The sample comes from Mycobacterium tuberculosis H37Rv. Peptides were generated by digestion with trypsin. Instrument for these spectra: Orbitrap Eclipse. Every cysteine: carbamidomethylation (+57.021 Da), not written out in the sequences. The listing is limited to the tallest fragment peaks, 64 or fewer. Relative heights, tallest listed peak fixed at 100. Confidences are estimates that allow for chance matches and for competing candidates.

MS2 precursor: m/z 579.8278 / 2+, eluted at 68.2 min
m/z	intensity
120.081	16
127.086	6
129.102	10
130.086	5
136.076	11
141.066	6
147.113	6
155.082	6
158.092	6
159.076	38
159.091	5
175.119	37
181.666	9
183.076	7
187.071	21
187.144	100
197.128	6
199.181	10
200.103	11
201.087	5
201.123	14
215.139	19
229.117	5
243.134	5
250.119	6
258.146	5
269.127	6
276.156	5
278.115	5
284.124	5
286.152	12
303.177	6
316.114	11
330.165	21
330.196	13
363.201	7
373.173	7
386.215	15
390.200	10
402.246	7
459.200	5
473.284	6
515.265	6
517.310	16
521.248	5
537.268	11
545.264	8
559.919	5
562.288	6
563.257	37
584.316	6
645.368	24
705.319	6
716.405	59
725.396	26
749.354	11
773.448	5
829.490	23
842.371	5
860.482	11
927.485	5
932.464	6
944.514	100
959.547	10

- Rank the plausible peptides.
  TIDIAQSALAR
Reliability: 99%

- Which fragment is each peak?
  141.07	int SA-H2O
158.09	y1-NH3
159.08	int SA
175.12	y1
187.14	a2
197.13	b2-H2O
200.10	int AQ
201.12	int ID-CO
215.14	b2
229.12	int ID
330.17	b3
517.31	y5
645.37	y6
716.41	y7
829.49	y8
927.49	y9-NH3
944.51	y9